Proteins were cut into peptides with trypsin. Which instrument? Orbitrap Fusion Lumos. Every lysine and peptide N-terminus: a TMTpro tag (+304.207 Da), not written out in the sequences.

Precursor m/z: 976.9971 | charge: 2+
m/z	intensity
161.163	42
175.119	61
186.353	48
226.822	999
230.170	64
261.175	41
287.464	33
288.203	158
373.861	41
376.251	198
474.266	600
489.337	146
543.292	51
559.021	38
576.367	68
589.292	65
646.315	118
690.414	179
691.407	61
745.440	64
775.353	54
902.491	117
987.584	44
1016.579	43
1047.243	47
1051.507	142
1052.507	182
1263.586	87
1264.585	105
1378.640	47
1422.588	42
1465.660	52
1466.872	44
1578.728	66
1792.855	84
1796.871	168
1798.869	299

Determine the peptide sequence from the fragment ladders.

Given a precursor m/z of 976.9971 and a charge of 2+, the neutral mass equals 1951.980 Da.

From a start of water plus a proton (19.018), the y ions read from the C-terminal end:
y1 175.119: +156.101 = R
y2 288.203: +113.084 = L/I
y(n) 474.266: +186.063 = possibly W, or A + D, or E + G
y(n) 589.292: +115.026 = D
y(n) 646.315: +57.023 = G
y(n) 775.353: +129.038 = E
y(n) 1051.507: +276.154 = possibly L/I + Y
y(n) 1263.586: +212.079 = possibly D + P
Delta (MH+ - last y): 689.40 = residues left unassigned

Start at 1.007 (a proton) and follow the b series from the N-terminus:
b1 376.251: +375.244 = A with the terminal +304.21
b2 489.337: +113.086 = L/I
b3 576.367: +87.030 = S
b4 690.414: +114.047 = N
b6 902.491: +212.077 = possibly D + P

Partial sequence: ALSN<212.077><276.154>EGD<186.063>LR. L stands for leucine or isoleucine, which have the same mass.

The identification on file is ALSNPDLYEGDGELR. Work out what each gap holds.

PD weighs 212.080, for the gap of 212.077.
LY weighs 276.147, for the gap of 276.154.
GE weighs 186.064, for the gap of 186.063.
The peptide's calculated mass is 1951.981 Da.

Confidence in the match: confident
Peak labels: 175.119 y1; 288.203 y2; 474.266 y4; 589.292 y5; 646.315 y6; 775.353 y7; 1051.507 y9; 1263.586 y11; 376.251 b1; 489.337 b2; 576.367 b3; 690.414 b4; 902.491 b6; 1052.507 y9 iso1; 1264.585 y11 iso1